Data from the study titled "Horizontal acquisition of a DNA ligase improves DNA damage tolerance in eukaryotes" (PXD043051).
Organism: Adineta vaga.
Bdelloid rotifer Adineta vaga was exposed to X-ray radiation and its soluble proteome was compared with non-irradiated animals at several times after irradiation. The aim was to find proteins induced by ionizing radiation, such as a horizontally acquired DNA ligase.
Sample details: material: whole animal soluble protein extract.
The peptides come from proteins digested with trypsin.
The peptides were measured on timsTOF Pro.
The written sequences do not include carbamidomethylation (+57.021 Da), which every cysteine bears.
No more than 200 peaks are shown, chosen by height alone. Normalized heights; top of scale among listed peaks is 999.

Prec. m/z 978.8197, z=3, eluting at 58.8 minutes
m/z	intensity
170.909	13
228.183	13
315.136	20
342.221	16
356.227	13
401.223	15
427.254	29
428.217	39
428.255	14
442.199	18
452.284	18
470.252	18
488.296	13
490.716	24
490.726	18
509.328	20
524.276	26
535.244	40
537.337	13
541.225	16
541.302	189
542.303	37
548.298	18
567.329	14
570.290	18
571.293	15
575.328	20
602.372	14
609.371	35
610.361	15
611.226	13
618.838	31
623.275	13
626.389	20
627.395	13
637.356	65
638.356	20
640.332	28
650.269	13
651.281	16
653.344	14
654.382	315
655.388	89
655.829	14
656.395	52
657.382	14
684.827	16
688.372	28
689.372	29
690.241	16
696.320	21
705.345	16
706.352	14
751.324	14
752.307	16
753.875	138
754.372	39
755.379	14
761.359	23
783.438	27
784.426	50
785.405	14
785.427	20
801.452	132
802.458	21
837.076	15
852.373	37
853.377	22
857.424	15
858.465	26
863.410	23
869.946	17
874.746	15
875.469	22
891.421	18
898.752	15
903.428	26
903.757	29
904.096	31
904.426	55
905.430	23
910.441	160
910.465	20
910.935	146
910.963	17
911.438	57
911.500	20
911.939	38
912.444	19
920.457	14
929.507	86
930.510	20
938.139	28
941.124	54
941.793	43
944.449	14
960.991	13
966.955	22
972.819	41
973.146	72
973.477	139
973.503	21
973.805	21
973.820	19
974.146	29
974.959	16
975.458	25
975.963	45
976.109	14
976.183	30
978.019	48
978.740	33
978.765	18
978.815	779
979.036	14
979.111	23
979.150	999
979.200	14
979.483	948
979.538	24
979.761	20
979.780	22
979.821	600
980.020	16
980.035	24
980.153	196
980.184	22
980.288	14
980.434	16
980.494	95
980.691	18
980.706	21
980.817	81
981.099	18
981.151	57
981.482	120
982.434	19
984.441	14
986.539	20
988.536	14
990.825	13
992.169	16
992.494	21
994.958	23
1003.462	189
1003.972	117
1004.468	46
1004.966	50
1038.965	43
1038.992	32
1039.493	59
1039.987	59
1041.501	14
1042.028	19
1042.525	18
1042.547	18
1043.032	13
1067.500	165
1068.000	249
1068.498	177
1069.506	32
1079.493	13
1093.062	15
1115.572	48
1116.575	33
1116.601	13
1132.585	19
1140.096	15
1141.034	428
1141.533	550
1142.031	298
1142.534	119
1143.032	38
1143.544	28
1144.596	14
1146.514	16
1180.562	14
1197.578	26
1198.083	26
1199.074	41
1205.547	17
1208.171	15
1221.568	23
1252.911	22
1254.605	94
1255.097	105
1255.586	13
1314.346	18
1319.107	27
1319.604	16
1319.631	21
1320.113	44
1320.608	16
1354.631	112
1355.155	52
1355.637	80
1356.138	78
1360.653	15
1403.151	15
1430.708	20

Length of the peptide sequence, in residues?
A total of 28 residues.

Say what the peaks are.
535.244 y5, 650.269 y6 +D, 751.324 y7 +T, 852.373 y8 +T, 980.434 y9 +Q, 490.716 y9 2+, 1079.493 y10 +V, 1180.562 y11 +T, 705.345 y13 2+ +TK, 753.875 y14 2+ +P, 910.441 y17 2+ +PSE, 974.959 y18 2+ +E, 1003.462 y19 2+ +G, 1038.992 y20 2+ +A, 1067.500 y21 2+ +G, 1141.034 y22 2+ +F, 1197.578 y23 2+ +I, 1254.605 y24 2+ +N, 1319.107 y25 2+ +E, 1354.631 y26 2+ +A, 903.428 y26 3+, 941.124 y27 3+ +L, 427.254 b4, 541.302 b5 +N, 654.382 b6 +I, 801.452 b7 +F, 858.465 b8 +G, 929.507 b9 +A, 986.539 b10 +G, 1115.572 b11 +E, 1042.028 b20 2+, 994.958 y19-NH3 2+, 524.276 b5-NH3, 637.356 b6-NH3, 783.438 b7-H2O, 784.426 b7-NH3, 911.500 b9-H2O, 626.389 a6, 972.819 p-H2O 3+, 978.815 p 3+, 428.217 internal LAEN, 640.332 internal PSEPTK, 428.255 b4 iso1, 542.303 b5 iso1, 627.395 a6 iso1, 638.356 b6-NH3 iso1, 655.388 b6 iso1, 656.395 b6 iso2, 754.372 y14 2+ iso1, 785.427 b7-NH3 iso1, 802.458 b7 iso1, 853.377 y8 iso1, 903.757 y26 3+ iso1, 904.096 y26 3+ iso2, 904.426 y26 3+ iso3, 910.935 y17 2+ iso1, 911.438 y17 2+ iso2, 911.939 y17 2+ iso3, 930.510 b9 iso1, 973.146 p-H2O 3+ iso1, 973.477 p-H2O 3+ iso2, 973.805 p-H2O 3+ iso3, 973.820 p-H2O 3+ iso3, 975.458 y18 2+ iso1, 975.963 y18 2+ iso2, 979.150 p 3+ iso1, 979.483 p 3+ iso2, 1003.972 y19 2+ iso1, 1004.468 y19 2+ iso2, 1004.966 y19 2+ iso3, 1039.493 y20 2+ iso1, 1039.987 y20 2+ iso2, 1042.525 b20 2+ iso1, 1043.032 b20 2+ iso2, 1068.000 y21 2+ iso1, 1068.498 y21 2+ iso2, 1116.575 b11 iso1, 1141.533 y22 2+ iso1, 1142.031 y22 2+ iso2, 1142.534 y22 2+ iso3, 1198.083 y23 2+ iso1, 1255.097 y24 2+ iso1, 1319.604 y25 2+ iso1, 1320.113 y25 2+ iso2, 1320.608 y25 2+ iso3

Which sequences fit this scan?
{"ILAENIFGAGEPSEPTKTVQTTDSDASR": 0.99}